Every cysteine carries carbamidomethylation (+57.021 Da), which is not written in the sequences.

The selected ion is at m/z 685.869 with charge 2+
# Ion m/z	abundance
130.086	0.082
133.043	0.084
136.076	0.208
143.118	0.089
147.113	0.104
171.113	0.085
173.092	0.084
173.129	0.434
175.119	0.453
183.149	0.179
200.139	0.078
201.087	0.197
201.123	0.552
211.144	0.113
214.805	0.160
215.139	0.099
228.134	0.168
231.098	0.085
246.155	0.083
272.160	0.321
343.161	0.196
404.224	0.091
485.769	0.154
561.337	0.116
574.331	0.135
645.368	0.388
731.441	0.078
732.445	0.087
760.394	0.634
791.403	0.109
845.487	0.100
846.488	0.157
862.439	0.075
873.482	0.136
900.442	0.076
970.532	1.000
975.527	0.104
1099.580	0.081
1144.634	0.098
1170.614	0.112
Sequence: SLAEPLDAAVGATR
Posterior probability: 0.99
Also possible: none close
Modified residues: none | Elemental formula: C58H99N17O21 | Calculated monoisotopic mass: 1369.7201 Da | Precursor neutral mass: 1369.723 Da
Marked peaks:
143.12: internal-AV-CO
171.11: internal-AV
173.09: internal-AT
173.13: a2
175.12: y1
183.15: internal-PL-CO
201.09: internal-AE
201.12: b2
211.14: internal-PL
228.13: internal-AVG
272.16: b3
404.22: y4
485.77: y10++
574.33: y6
645.37: y7
760.39: y8
873.48: y9
970.53: y10
1099.58: y11
1170.61: y12

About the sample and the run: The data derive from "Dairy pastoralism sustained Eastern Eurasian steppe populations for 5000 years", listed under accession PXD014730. Sample conditions: organism: Homo sapiens (ancient); material: dental calculus; extract: demineralized, SP3 protein extraction. Protease used: trypsin. Source instrument: Q Exactive.